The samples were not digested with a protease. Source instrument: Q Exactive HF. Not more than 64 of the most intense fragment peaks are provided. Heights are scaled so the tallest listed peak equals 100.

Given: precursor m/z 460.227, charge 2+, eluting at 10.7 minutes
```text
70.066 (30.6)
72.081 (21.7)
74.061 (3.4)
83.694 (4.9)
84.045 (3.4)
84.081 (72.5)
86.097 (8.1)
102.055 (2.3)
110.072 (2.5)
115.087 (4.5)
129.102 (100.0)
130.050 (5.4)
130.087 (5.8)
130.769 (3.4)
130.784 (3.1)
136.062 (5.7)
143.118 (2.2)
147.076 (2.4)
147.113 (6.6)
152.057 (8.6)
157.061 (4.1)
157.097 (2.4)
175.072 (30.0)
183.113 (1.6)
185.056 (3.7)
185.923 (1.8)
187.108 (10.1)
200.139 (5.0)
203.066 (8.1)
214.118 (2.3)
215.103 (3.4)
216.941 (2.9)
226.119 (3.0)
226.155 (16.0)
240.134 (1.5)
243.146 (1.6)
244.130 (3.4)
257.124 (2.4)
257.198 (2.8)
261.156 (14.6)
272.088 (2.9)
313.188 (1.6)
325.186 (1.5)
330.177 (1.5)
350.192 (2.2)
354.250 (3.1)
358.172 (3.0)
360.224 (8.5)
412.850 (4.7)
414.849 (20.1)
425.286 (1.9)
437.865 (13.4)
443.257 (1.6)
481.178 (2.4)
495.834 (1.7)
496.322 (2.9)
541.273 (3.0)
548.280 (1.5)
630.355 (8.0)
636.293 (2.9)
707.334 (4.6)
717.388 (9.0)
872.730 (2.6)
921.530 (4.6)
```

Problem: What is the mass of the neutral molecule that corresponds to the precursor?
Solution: The m/z less the proton mass (1.00728), all multiplied by 2, is 918.439 Da.

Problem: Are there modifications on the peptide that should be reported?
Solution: The answer is no.

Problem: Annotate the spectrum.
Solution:
y1	147.113
y2	261.156
y3	360.224
y6	630.355
y7	717.388
b2	203.066
y1-H2O	129.102
y1-NH3	130.087
y2-H2O	243.146
y2-NH3	244.130
y7-H2O++	350.192
b2-H2O	185.056
b3-H2O	272.088
a2	175.072
internal NVV	313.188
internal SGNV	358.172
imm V	72.081
imm K-NH3	84.081

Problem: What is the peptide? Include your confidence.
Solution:
#1 DSSGNVVNK | secure

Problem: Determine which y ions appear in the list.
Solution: y1, y2, y3, y6 and y7.

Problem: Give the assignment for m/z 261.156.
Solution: m/z 261.156, ion y2, the last 2 residues (NK), charge 1+.